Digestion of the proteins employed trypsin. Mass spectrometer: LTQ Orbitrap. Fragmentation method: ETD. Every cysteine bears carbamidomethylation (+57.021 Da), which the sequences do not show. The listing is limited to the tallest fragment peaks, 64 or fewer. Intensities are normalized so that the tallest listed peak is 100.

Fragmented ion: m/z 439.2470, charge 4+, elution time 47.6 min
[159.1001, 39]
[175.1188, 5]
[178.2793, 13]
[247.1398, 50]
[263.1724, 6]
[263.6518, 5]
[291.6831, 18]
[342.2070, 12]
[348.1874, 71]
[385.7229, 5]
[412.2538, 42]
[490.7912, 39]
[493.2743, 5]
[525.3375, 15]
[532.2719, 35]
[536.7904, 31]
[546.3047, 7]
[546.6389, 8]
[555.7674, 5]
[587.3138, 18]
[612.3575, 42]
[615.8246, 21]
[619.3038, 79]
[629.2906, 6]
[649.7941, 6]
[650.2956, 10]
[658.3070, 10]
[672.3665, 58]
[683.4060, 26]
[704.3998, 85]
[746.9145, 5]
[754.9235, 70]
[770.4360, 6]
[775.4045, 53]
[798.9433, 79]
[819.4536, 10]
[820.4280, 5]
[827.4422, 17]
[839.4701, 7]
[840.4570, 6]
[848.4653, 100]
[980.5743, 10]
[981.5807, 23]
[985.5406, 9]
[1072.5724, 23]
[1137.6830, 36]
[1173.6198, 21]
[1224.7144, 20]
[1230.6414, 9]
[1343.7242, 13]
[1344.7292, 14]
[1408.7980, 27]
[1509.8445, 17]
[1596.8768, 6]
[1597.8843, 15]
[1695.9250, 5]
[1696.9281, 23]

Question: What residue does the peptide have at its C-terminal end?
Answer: The residue is arginine (R).

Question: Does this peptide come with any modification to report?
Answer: Nope.

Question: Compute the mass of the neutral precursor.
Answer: M = (m/z − 1.00728) × 4 = 1752.959 Da.

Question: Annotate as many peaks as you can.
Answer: y1 +R 175.1188 | z1 +R 159.1001 | z3 +RP 412.2538 | z4 +L 525.3375 | z4++ 263.1724 | z5++ +G 291.6831 | z6 +T 683.4060 | z6++ 342.2070 | z7 +S 770.4360 | z7++ 385.7229 | z9 +LP 980.5743 | z9++ 490.7912 | z11++ +SR 612.3575 | z13++ +SP 704.3998 | z14++ +T 754.9235 | z15+++ +Q 546.3047 | c2 +TQ 247.1398 | c3 +T 348.1874 | c5 +SP 532.2719 | c6 +S 619.3038 | c7 +R 775.4045 | c9 +LP 985.5406 | c9++ 493.2743 | c10 +S 1072.5724 | c10++ 536.7904 | c11 +T 1173.6198 | c11++ 587.3138 | c12 +G 1230.6414 | c12++ 615.8246 | c13 +L 1343.7242 | c13++ 672.3665 | c15 +RP 1596.8768 | c15++ 798.9433 | z9+H 981.5807 | z10+H 1137.6830 | z11+H 1224.7144 | z13+H 1408.7980 | z14+H 1509.8445 | z15+++ 13C 546.6389 | c13 13C 1344.7292

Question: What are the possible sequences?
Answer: TQTSPSRLPSTGLRPR
Probability: 99%

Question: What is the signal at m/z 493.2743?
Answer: The ion c9++ accounts for m/z 493.2743: the first 9 residues (TQTSPSRLP), charge 2+.